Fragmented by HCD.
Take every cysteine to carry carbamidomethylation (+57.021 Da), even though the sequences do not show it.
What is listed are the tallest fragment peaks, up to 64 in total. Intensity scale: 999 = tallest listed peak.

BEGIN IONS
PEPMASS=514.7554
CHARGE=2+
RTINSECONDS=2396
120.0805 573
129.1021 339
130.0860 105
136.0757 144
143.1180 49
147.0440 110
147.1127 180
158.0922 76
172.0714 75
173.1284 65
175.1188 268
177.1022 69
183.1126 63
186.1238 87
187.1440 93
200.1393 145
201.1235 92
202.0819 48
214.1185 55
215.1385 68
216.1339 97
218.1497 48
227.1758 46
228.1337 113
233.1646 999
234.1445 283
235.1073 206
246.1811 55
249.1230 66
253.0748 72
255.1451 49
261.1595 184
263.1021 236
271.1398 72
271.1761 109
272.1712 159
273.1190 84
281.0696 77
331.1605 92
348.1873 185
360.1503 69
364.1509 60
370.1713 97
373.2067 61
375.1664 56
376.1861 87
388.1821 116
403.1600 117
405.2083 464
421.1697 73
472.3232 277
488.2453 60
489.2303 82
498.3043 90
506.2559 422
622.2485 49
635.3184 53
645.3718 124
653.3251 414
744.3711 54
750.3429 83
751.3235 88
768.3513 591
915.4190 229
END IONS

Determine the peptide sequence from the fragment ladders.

Precursor m/z 514.7554, charge 2+, neutral mass 1027.496 Da.

y ladder (C-terminus first), start = water + proton (19.018):
y1 147.1127: +128.0949 = K
y2 234.1445: +87.0318 = S
y3 348.1873: +114.0428 = N
y4 405.2083: +57.0210 = G
y5 506.2559: +101.0476 = T
y6 653.3251: +147.0692 = F
y7 768.3513: +115.0262 = D
y8 915.4190: +147.0677 = F
From the final y ion to the full peptide (MH+): 113.08 = L/I

b-ion ladder, read starting at the N-terminus, from a single proton (1.007):
b2 261.1595: +260.1522 = maybe F + L/I; order not shown
b3 376.1861: +115.0266 = D

The matched sequence, LFDFTGNSK, has a theoretical mass of 1027.497 Da. The ladders do not distinguish L from I.

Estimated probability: 99%
Matched peaks:
- imm(F), 120.08
- y1-H2O, 129.10
- y1-NH3, 130.09
- y1, 147.11
- int(GN), 172.07
- int(NS), 202.08
- y2-H2O, 216.13
- a2, 233.16
- y2, 234.14
- int(FD-CO), 235.11
- int(FT), 249.12
- b2, 261.16
- int(FD), 263.10
- int(TGN), 273.12
- y3-NH3, 331.16
- y3, 348.19
- int(TGNS), 360.15
- int(DFT), 364.15
- b3, 376.19
- y4-NH3, 388.18
- y4, 405.21
- int(DFTG), 421.17
- y5-H2O, 488.25
- y5-NH3, 489.23
- y5, 506.26
- y6-H2O, 635.32
- y6, 653.33
- y7-H2O, 750.34
- y7-NH3, 751.32
- y7, 768.35
- y8, 915.42